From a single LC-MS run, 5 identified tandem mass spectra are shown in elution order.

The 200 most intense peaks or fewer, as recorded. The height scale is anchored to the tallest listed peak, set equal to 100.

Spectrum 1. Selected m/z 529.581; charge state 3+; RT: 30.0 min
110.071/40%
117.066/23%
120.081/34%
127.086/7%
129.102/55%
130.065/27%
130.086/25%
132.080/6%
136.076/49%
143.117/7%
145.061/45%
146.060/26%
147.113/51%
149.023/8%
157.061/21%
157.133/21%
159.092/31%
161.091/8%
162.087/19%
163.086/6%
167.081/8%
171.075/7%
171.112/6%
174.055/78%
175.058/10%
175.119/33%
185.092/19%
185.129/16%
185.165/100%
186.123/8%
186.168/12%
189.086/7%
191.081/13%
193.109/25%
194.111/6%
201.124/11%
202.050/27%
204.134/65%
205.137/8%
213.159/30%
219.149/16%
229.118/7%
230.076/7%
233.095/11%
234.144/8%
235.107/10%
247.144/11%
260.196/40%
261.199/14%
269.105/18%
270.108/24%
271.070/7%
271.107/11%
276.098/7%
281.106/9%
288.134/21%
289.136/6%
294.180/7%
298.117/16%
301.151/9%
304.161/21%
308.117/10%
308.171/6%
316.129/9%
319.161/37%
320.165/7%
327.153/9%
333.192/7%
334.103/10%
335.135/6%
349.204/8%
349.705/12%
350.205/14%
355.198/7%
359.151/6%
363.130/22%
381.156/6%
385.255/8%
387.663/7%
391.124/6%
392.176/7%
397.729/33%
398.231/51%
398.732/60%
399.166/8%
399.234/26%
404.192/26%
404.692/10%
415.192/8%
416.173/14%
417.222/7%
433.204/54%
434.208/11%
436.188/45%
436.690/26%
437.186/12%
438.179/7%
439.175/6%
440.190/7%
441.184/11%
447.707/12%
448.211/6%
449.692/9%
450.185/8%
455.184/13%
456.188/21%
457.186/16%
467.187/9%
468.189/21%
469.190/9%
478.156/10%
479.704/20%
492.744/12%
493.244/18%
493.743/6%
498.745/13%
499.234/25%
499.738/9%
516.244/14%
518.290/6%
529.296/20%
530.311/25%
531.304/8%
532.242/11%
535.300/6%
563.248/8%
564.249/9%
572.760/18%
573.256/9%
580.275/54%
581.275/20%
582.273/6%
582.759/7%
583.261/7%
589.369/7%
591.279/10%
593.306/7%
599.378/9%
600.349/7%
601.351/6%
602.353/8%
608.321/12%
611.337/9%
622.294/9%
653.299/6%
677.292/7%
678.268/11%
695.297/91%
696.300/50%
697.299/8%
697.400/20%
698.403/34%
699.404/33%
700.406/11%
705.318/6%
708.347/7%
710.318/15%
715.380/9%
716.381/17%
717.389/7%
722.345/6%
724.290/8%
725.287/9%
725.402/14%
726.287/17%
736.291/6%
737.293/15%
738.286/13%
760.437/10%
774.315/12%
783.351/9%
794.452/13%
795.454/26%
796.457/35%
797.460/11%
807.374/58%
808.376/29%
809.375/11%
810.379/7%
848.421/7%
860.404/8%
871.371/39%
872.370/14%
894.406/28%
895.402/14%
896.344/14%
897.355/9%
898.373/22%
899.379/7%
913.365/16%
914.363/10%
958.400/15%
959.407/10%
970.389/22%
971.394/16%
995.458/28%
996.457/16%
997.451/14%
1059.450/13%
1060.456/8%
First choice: LVEWTSPGHM[+15.9949]EER
ID confidence: 98%
Bonds covered: 9 of 12
Measured neutral mass: 1585.721 Da
Stretches of unproven order: L1-V2, E3-W4, H9-M10
Matched peaks: 110.071: imm(H) | 159.092: imm(W) | 175.119: y1 | 185.165: a2 | 186.168: a2 13C | 213.159: b2 | 304.161: y2 | 327.153: y5-CH4SO 2+ | 359.151: y5 2+ | 387.663: y6 2+ | 404.192: y7-CH4SO 2+ | 404.692: y7-CH4SO 2+ 13C | 415.192: y3-H2O | 416.173: y3-NH3 | 433.204: y3 | 434.208: y3 13C | 436.188: y7 2+ | 436.690: y7 2+ 13C | 447.707: y8-CH4SO 2+ | 448.211: y8-CH4SO 2+ 13C | 479.704: y8 2+ | 653.299: y5-CH4SO | 710.318: y6-CH4SO | 774.315: y6 | 807.374: y7-CH4SO | 808.376: y7-CH4SO 13C | 809.375: y7-CH4SO 13C2 | 810.379: y7-CH4SO 13C3 | 871.371: y7 | 872.370: y7 13C | 894.406: y8-CH4SO | 895.402: y8-CH4SO 13C | 958.400: y8 | 959.407: y8 13C | 995.458: y9-CH4SO | 996.457: y9-CH4SO 13C | 997.451: y9-CH4SO 13C2 | 1059.450: y9 | 1060.456: y9 13C

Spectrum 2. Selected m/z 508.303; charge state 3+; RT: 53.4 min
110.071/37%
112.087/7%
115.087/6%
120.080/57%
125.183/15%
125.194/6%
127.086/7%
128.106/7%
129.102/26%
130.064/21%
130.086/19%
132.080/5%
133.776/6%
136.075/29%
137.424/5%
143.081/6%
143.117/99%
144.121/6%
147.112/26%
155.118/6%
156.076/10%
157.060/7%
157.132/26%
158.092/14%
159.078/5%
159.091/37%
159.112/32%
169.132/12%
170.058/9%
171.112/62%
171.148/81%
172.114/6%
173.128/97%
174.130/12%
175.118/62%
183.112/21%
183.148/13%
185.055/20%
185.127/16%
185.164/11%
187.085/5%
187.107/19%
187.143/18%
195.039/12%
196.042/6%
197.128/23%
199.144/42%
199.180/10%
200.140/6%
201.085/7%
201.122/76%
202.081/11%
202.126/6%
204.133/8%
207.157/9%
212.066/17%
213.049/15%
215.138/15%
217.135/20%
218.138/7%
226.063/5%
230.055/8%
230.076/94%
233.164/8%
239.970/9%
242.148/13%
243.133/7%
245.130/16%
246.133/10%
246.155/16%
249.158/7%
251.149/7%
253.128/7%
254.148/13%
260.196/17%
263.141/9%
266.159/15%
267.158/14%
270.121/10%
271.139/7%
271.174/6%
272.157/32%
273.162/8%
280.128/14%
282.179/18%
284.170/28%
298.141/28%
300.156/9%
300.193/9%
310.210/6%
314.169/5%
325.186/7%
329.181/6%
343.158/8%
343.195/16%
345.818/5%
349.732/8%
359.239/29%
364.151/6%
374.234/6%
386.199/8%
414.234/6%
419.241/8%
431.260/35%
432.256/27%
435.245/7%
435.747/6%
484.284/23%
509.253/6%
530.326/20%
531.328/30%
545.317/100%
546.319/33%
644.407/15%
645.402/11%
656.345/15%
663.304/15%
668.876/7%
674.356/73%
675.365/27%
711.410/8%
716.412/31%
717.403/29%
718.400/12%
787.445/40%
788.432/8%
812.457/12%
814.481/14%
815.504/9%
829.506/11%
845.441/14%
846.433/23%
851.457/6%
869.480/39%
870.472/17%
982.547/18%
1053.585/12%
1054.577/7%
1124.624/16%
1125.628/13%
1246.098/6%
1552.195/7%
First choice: VVTVAALGTNISIHK
ID confidence: 99%
Bonds covered: 11 of 14
Measured neutral mass: 1521.887 Da
Stretches of unproven order: N10-I11, S12-I13
Matched peaks: 110.071: imm(H) | 129.102: y1-H2O | 130.086: y1-NH3 | 147.112: y1 | 171.148: a2 | 199.144: b2 | 266.159: y2-H2O | 282.179: b3-H2O | 284.170: y2 | 300.193: b3 | 435.245: y8 2+ | 435.747: y8 2+ 13C | 484.284: y4 | 711.410: y6 | 812.457: y7 | 851.457: y8-H2O | 869.480: y8 | 982.547: y9 | 1053.585: y10 | 1124.624: y11 | 1125.628: y11 13C

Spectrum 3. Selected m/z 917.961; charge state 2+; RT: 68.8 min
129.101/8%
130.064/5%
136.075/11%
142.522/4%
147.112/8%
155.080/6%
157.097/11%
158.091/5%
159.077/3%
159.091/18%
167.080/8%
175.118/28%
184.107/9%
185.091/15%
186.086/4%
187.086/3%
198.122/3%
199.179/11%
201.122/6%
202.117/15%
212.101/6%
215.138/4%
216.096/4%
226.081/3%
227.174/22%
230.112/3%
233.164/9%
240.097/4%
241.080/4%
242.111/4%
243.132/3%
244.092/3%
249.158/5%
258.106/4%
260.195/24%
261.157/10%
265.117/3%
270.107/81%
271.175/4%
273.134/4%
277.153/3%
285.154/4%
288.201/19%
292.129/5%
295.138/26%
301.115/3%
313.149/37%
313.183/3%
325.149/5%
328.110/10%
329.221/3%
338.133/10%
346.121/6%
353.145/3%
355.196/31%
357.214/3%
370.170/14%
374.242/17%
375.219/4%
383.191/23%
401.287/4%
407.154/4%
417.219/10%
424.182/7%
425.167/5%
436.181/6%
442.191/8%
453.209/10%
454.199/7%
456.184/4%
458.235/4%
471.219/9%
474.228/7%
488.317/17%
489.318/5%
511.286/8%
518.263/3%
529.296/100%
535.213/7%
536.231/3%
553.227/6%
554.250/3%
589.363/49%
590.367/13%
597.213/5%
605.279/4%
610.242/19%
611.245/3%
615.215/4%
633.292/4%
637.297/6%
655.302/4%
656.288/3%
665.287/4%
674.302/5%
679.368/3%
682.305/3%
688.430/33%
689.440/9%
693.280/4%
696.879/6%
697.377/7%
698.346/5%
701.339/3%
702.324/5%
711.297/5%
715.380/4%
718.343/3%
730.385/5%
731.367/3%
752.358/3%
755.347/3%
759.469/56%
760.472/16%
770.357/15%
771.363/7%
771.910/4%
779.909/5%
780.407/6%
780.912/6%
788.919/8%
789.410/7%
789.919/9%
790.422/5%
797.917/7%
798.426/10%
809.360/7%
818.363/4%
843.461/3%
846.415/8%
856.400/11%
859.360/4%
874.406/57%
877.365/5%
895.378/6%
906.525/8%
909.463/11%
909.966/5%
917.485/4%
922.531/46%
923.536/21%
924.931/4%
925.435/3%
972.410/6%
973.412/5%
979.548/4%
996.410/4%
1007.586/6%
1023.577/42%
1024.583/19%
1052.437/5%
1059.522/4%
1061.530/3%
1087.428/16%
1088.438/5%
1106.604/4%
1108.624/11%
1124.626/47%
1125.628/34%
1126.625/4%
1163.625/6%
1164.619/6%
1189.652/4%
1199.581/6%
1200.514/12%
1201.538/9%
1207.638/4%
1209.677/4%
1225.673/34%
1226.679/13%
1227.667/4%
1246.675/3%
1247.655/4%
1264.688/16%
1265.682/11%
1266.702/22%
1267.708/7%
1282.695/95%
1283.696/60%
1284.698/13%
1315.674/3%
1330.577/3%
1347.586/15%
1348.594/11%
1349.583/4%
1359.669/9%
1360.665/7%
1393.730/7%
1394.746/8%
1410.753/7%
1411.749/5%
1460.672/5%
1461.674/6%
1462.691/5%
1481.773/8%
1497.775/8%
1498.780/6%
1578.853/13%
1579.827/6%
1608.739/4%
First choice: [-17.0265]-QEPSQGTTTYAVTSILR
ID confidence: 99%
Bonds covered: 15 of 16
Measured neutral mass: 1833.907 Da
Stretches of unproven order: Q1-E2
Matched peaks: 136.075: imm(Y) | 157.097: internal PS-CO | 158.091: y1-NH3 | 159.077: internal GT | 167.080: internal PS-H2O | 175.118: y1 | 185.091: internal PS | 186.086: internal QG | 199.179: internal IL-CO | 201.122: internal VT | 216.096: internal SQ | 227.174: internal IL | 241.080: b2 | 265.117: internal TY | 271.175: y2-NH3 | 288.201: y2 | 295.138: internal PSQ-H2O | 313.149: internal PSQ | 338.133: b3 | 370.170: internal PSQG | 401.287: y3 | 407.154: b4-H2O | 425.167: b4 | 442.191: internal EPSQ | 471.219: internal PSQGT | 488.317: y4 | 489.318: y4 13C | 535.213: b5-H2O | 553.227: b5 | 589.363: y5 | 590.367: y5 13C | 610.242: b6 | 611.245: b6 13C | 688.430: y6 | 689.440: y6 13C | 693.280: b7-H2O | 696.879: y13-H2O 2+ | 697.377: y13-H2O 2+ 13C | 711.297: b7 | 759.469: y7 | 760.472: y7 13C | 788.919: y15-H2O 2+ | 789.410: y15-NH3 2+ | 797.917: y15 2+ | 798.426: y15 2+ 13C | 895.378: b9-H2O | 922.531: y8 | 923.536: y8 13C | 1023.577: y9 | 1024.583: y9 13C | 1106.604: y10-H2O | 1124.626: y10 | 1125.628: y10 13C | 1126.625: y10 13C2 | 1225.673: y11 | 1226.679: y11 13C | 1264.688: y12-H2O | 1265.682: y12-H2O 13C | 1282.695: y12 | 1283.696: y12 13C | 1284.698: y12 13C2 | 1330.577: b13-NH3 | 1347.586: b13 | 1348.594: b13 13C | 1393.730: y13-NH3 | 1410.753: y13 | 1411.749: y13 13C | 1497.775: y14 | 1498.780: y14 13C

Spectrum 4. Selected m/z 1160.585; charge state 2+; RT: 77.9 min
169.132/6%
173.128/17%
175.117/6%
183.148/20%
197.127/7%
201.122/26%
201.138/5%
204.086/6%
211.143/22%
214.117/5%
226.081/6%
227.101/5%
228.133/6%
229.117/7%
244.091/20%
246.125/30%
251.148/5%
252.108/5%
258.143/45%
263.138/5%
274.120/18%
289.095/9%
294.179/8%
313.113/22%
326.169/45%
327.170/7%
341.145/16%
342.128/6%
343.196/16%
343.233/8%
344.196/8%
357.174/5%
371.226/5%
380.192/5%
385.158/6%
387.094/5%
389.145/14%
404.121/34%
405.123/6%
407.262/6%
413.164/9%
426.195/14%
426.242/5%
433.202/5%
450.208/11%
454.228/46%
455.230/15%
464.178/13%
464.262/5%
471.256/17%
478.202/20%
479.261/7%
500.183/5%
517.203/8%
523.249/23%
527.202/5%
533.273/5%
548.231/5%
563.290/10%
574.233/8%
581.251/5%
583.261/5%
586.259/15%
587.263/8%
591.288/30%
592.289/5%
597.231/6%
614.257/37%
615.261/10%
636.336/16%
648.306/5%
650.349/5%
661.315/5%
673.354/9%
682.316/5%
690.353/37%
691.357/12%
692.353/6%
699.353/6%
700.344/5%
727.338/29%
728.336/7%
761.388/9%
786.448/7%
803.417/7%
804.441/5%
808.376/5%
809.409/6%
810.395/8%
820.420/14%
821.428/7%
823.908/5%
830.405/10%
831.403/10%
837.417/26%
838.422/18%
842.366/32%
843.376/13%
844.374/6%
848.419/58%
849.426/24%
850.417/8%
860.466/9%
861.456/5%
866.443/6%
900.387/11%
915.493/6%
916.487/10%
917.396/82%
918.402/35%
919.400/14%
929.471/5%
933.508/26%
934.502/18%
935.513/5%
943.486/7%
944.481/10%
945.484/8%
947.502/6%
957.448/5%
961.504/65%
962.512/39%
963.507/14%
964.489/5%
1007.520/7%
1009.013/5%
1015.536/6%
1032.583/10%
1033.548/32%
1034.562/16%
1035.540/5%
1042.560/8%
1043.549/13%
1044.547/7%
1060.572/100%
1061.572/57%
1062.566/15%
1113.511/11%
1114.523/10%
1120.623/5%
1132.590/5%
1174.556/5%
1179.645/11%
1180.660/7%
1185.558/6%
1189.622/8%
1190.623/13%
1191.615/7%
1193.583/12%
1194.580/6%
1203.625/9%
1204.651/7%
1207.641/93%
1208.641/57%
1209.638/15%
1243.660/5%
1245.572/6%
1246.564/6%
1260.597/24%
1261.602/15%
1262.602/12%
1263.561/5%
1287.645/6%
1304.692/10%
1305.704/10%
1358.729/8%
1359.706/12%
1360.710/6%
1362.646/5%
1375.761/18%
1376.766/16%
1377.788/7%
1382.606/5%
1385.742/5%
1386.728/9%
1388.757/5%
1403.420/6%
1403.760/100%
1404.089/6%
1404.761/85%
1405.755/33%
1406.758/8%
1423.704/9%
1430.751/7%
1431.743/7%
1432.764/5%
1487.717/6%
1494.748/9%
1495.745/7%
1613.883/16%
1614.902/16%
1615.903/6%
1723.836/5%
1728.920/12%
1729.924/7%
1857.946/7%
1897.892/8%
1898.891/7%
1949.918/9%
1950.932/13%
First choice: SLGLPENHIVFPVPIDQC[+57.0215]IDG
ID confidence: 99%
Bonds covered: 14 of 20
Measured neutral mass: 2319.155 Da
Stretches of unproven order: S1-L2, P5-E6, N7-H8, P14-I15, I19-G21
Matched peaks: 169.132: internal PV-CO | 173.128: a2 | 183.148: internal LP-CO | 197.127: internal PV | 201.122: b2 | 211.143: internal LP | 226.081: internal EN-H2O | 227.101: internal PE | 229.117: internal ID | 244.091: internal EN | 246.125: internal C[+57.0215]I-CO | 251.148: internal HI | 252.108: internal NH | 258.143: b3 | 274.120: internal C[+57.0215]I | 289.095: internal QC[+57.0215] | 294.179: internal PVP | 326.169: internal PID | 327.170: internal PID 13C | 341.145: internal PEN | 343.233: a4 | 344.196: internal VFP | 357.174: internal IDQ | 371.226: b4 | 389.145: internal C[+57.0215]ID | 404.121: internal DQC[+57.0215] | 405.123: internal DQC[+57.0215] 13C | 407.262: internal PVPI | 454.228: internal LPEN | 455.230: internal LPEN 13C | 464.178: y4 | 464.262: internal NHIV | 478.202: internal PENH | 517.203: internal IDQC[+57.0215] | 591.288: internal PENHI | 592.289: internal PENHI 13C | 614.257: internal PIDQC[+57.0215] | 615.261: internal PIDQC[+57.0215] 13C | 650.349: internal PVPIDQ | 690.353: internal PENHIV | 691.357: internal PENHIV 13C | 727.338: internal PIDQC[+57.0215]I | 728.336: internal PIDQC[+57.0215]I 13C | 830.405: b8-H2O | 831.403: b8-H2O 13C | 848.419: b8 | 849.426: b8 13C | 917.396: y8 | 918.402: y8 13C | 919.400: y8 13C2 | 933.508: a9 | 943.486: b9-H2O | 944.481: b9-NH3 | 945.484: b9-NH3 13C | 961.504: b9 | 962.512: b9 13C | 963.507: b9 13C2 | 1009.013: b18 2+ | 1032.583: a10 | 1042.560: b10-H2O | 1043.549: b10-NH3 | 1044.547: b10-NH3 13C | 1060.572: b10 | 1061.572: b10 13C | 1062.566: b10 13C2 | 1113.511: y10 | 1114.523: y10 13C | 1179.645: a11 | 1189.622: b11-H2O | 1190.623: b11-NH3 | 1207.641: b11 | 1208.641: b11 13C | 1209.638: b11 13C2 | 1304.692: b12 | 1305.704: b12 13C | 1375.761: a13 | 1376.766: a13 13C | 1385.742: b13-H2O | 1386.728: b13-NH3 | 1403.760: b13 | 1404.761: b13 13C | 1405.755: b13 13C2 | 1406.758: b13 13C3 | 1613.883: b15 | 1723.836: y15 | 1728.920: b16 | 1729.924: b16 13C | 1949.918: y17 | 1950.932: y17 13C

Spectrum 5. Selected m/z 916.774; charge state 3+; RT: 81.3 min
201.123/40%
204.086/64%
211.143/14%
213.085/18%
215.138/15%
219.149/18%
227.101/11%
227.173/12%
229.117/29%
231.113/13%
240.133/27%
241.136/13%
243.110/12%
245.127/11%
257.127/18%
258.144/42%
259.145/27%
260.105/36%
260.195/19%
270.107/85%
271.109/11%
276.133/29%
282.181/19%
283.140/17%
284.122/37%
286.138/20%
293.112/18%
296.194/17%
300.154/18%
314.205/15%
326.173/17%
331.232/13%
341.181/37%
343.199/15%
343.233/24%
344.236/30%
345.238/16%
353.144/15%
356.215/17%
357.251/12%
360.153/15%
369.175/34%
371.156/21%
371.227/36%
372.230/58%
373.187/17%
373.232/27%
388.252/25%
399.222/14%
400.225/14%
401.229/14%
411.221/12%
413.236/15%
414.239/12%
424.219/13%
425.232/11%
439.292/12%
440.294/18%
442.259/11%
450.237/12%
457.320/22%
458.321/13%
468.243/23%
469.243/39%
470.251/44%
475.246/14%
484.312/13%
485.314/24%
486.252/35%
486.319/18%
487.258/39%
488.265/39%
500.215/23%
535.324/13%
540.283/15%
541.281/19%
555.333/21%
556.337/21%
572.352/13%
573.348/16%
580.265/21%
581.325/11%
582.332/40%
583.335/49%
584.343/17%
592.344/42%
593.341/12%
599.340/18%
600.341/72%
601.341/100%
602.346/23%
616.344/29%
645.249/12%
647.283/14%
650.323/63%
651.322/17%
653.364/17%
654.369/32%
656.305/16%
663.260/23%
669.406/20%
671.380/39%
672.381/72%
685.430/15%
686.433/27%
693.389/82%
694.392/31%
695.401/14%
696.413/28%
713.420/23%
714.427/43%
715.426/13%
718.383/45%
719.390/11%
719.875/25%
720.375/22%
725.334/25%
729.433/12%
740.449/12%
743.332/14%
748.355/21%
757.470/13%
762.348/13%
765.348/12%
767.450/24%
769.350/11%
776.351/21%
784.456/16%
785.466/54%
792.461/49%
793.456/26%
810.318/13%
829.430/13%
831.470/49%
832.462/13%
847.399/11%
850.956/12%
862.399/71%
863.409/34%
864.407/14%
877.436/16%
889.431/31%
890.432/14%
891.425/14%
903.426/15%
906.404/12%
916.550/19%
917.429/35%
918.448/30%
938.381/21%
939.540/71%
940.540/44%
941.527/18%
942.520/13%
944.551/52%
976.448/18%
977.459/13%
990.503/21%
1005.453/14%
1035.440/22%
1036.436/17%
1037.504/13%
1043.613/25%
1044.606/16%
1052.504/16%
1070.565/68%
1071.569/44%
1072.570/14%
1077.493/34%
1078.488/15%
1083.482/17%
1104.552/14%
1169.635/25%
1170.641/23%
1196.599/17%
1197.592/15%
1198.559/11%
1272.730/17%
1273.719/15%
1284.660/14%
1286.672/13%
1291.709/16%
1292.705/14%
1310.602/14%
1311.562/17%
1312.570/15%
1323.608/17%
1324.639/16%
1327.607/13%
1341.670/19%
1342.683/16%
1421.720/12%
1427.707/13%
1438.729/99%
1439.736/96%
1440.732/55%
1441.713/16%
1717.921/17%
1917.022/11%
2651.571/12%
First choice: VC[+57.0215]LPDASYEFQPGDVMFVTGFGALK
ID confidence: 99%
Bonds covered: 19 of 24
Measured neutral mass: 2747.300 Da
Stretches of unproven order: V1-C2, P4-A6, F10-Q11, L24-K25
Matched peaks: 240.133: internal VTG-H2O | 258.144: internal VTG | 260.105: b2 | 260.195: y2 | 270.107: internal PGD | 271.109: internal PGD 13C | 276.133: internal FGA | 283.140: internal QPG | 284.122: internal PDA | 314.205: y3-NH3 | 331.232: y3 | 369.175: internal PGDV | 371.156: internal PDAS | 371.227: y4-NH3 | 373.187: b3 | 388.252: y4 | 500.215: internal PGDVM | 535.324: y5 | 592.344: y6 | 647.283: internal PGDVMF | 656.305: b6 | 663.260: internal PDASYE | 693.389: y7 | 694.392: y7 13C | 695.401: y7 13C2 | 719.875: y14 2+ | 720.375: y14 2+ 13C | 725.334: b7-H2O | 743.332: b7 | 792.461: y8 | 906.404: b8 | 939.540: y9 | 940.540: y9 13C | 1035.440: b9 | 1036.436: b9 13C | 1070.565: y10 | 1071.569: y10 13C | 1072.570: y10 13C2 | 1169.635: y11 | 1170.641: y11 13C | 1284.660: y12 | 1324.639: y13-NH3 | 1341.670: y13 | 1342.683: y13 13C | 1421.720: y14-NH3 | 1438.729: y14 | 1439.736: y14 13C | 1440.732: y14 13C2

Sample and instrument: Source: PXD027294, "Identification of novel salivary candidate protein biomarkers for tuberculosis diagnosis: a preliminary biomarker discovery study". The sample was prepared from Homo sapiens. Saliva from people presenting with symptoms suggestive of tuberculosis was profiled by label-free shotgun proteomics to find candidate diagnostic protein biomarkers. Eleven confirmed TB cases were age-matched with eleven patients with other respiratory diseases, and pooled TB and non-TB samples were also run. The sample: material: saliva. The digest was prepared with trypsin. Data were collected with HCD fragmentation on Q Exactive.